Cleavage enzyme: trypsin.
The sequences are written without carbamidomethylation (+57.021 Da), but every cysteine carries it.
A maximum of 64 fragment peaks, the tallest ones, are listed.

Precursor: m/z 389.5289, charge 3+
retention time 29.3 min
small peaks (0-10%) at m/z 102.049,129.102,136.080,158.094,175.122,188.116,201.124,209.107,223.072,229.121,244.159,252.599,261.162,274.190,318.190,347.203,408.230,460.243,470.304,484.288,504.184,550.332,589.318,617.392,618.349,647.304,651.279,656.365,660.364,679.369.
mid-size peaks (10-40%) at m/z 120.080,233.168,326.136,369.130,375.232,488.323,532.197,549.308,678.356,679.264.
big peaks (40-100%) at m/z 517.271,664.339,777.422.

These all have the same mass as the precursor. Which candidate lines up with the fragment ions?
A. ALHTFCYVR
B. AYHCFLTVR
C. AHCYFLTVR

Answer C: AHCYFLTVR.

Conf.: 0.99
Assigned peaks:
120.080 → imm. F
158.094 → y1-NH3
175.122 → y1
188.116 → y3++
209.107 → b2
274.190 → y2
318.190 → y5++
369.130 → b3
375.232 → y3
470.304 → y4-H2O
488.323 → y4
532.197 → b4
617.392 → y5-H2O
618.349 → y5-NH3
651.279 → a5
679.264 → b5